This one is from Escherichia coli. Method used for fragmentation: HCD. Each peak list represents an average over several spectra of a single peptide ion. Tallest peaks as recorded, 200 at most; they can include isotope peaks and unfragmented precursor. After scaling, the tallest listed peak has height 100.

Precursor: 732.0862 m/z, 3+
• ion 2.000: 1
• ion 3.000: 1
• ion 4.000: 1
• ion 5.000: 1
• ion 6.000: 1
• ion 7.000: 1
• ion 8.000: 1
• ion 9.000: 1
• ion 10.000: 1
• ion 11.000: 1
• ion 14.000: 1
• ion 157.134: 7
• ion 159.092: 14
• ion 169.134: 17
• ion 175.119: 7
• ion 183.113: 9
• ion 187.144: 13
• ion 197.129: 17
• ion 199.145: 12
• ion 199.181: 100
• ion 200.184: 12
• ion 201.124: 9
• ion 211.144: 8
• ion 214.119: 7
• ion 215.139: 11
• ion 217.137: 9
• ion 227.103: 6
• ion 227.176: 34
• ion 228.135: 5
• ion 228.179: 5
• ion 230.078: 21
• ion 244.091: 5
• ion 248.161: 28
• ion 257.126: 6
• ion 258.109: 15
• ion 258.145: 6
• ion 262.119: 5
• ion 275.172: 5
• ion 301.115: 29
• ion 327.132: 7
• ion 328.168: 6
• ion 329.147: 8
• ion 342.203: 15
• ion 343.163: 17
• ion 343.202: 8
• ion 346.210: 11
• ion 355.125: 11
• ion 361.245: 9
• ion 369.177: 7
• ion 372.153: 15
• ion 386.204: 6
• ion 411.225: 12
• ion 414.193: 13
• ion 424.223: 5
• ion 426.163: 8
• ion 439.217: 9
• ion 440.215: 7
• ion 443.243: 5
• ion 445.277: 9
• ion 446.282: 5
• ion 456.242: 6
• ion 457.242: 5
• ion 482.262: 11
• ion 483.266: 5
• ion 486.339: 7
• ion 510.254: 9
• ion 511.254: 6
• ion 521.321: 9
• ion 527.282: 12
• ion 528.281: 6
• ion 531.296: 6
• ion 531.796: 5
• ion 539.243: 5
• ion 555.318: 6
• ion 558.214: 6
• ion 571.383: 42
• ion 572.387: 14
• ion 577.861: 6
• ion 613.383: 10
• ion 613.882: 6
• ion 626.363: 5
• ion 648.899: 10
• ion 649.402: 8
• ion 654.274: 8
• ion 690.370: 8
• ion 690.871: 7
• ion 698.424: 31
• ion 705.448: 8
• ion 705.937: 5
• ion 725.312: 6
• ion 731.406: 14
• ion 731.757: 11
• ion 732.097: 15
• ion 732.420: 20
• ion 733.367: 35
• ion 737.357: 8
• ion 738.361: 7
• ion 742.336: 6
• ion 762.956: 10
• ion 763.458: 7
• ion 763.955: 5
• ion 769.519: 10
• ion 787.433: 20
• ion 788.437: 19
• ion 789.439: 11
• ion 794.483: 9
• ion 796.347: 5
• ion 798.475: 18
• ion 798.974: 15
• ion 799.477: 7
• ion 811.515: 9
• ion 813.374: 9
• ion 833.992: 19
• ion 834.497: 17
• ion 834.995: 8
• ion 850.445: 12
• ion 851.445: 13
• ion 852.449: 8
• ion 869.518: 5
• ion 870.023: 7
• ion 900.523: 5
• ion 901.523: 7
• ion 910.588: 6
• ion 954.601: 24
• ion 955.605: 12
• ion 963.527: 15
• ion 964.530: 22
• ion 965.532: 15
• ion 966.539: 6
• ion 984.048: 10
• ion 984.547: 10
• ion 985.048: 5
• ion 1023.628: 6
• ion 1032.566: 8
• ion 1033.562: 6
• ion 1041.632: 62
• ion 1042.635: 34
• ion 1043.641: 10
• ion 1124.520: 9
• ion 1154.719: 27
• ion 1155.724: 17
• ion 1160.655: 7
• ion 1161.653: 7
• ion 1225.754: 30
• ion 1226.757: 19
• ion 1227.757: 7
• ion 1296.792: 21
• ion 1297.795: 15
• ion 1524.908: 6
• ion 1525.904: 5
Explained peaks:
199.181,a2+
571.383,y5+
227.176,b2+
301.115,int. DNA
248.161,y2+
732.420,precursor+++ isotope
343.163,int. LDN
342.203,b3+
258.109,int. AAD
732.097,precursor+++
372.153,int. DNAA
572.387,y5+ isotope
414.193,int. LDNA
200.184,a2+ isotope
527.282,b5+
510.254,b5-NH3+
439.217,b4-NH3+
361.245,y3+
1032.566,y20-NH3++
329.147,int. AAAD
343.202,int. AAIS
214.119,int. AAA
511.254,b5-NH3+ isotope
328.168,int. NAAA
456.242,b4+
528.281,b5+ isotope
258.145,int. ISG
386.204,int. ISGQ
257.126,int. NAA
705.937,y13++
228.179,b2+ isotope
Proposed sequence: LLDNAAADLAAISGQK[Propionamide]PLITK (confidence 90%)
Mods: propionamide on K16
Monoisotopic mass: 2193.2369 Da
Explained intensity: 29%
Bonds covered: 8 of 20
From protein: Large ribosomal subunit protein uL5 (rplE, P62399)
Position in protein: 49-69
Order not fixed by the main ion series: A6-D8, L9-K16, P17-L18, T20-K21